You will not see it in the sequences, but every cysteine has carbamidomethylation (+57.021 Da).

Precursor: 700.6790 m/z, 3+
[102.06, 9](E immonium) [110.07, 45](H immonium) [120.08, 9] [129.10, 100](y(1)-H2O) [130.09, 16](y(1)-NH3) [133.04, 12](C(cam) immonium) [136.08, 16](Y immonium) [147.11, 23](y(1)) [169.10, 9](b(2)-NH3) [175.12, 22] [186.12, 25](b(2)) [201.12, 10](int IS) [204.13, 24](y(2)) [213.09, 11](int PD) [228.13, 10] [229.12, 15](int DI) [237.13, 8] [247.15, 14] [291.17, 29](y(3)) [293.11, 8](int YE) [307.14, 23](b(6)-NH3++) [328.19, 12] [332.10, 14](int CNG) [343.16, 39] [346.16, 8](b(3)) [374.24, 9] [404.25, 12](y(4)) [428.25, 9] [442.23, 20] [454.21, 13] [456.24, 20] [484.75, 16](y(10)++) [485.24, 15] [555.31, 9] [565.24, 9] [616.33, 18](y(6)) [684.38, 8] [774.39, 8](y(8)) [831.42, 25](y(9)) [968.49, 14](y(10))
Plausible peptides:
1. GKCNGIYEPIHGSAPDISGK (prob. 0.99)
Formula: C90H142N26O30S | Error: +2.2 ppm | Matched intensity: 69% | Source protein: 3-isopropylmalate dehydrogenase (leu-1, P34738) | Taxon: Neurospora crassa | Observed mass: 2099.015 Da | Stretches of unproven order: G1-K2, N4-I10, S13-A14, P15-D16

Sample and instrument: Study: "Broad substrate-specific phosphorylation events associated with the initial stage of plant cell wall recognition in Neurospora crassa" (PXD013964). Species: Neurospora crassa. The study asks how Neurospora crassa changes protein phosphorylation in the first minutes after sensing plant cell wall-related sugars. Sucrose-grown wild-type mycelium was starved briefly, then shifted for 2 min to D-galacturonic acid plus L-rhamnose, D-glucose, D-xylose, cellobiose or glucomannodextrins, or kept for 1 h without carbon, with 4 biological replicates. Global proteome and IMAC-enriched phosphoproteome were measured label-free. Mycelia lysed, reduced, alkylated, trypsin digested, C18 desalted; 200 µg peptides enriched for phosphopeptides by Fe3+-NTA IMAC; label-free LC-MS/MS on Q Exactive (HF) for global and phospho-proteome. Conditions of this sample: strain: FGSC 2489; genotype: wild type; medium: Vogel's salts, pre-grown on 2% sucrose; treatment: D-galacturonic acid + L-rhamnose; dose: 1 mM each; time: 2 minute. Proteolysis: trypsin.